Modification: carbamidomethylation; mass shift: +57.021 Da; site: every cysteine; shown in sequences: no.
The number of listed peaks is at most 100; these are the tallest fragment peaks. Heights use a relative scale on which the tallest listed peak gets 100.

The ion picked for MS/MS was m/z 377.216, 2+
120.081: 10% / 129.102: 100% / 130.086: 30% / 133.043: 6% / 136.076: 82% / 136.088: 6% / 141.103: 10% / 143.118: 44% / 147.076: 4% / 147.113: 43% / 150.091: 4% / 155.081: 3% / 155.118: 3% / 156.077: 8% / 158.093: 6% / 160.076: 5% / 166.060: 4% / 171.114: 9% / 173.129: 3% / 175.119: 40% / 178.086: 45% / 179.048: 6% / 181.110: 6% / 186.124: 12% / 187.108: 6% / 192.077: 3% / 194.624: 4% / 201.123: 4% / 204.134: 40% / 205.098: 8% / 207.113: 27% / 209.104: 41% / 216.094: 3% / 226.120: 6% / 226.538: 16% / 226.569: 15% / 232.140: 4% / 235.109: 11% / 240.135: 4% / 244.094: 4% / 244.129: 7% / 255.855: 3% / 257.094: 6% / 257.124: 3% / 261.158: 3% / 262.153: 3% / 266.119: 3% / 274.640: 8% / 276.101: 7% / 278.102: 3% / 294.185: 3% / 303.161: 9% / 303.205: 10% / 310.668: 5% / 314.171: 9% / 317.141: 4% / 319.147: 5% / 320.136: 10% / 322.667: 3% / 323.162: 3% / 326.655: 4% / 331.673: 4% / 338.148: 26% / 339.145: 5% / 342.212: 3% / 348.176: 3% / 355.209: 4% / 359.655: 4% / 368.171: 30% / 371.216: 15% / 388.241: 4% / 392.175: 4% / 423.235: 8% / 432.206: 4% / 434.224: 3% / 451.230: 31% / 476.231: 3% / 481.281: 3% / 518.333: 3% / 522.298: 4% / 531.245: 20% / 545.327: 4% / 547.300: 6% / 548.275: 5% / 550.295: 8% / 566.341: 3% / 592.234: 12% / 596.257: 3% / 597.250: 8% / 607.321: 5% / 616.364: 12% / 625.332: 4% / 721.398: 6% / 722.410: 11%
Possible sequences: {"HAELVGK": 0.98}
Mods: none | Formula: C33H56N10O10 | Calculated mass: 752.4181 Da | Matched intensity: 38% | Bonds covered: 6 of 6 | Measured neutral mass: 752.417 Da
Peak identities: 129.10 y1-H2O | 130.09 y1-NH3 | 147.11 y1 | 181.11 a2 | 186.12 y2-H2O | 187.11 y2-NH3 | 204.13 y2 | 209.10 b2 | 226.12 b4++ | 303.21 y3 | 314.17 int(AEL) | 320.14 b3-H2O | 338.15 b3 | 423.24 a4 | 451.23 b4 | 545.33 y5 | 550.30 b5 | 607.32 b6 | 616.36 y6

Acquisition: This sample is of Fervidobacterium changbaicum origin. Bead-beating protein extraction, short SDS-PAGE migration, single band excision, cysteine alkylation, trypsin digestion; Exploris 480 data-dependent acquisition, label-free spectral counting. Sample details: strain: CBS-1; genome: CP026721. Peptides were produced with trypsin as the protease. Measured on Orbitrap Exploris 480.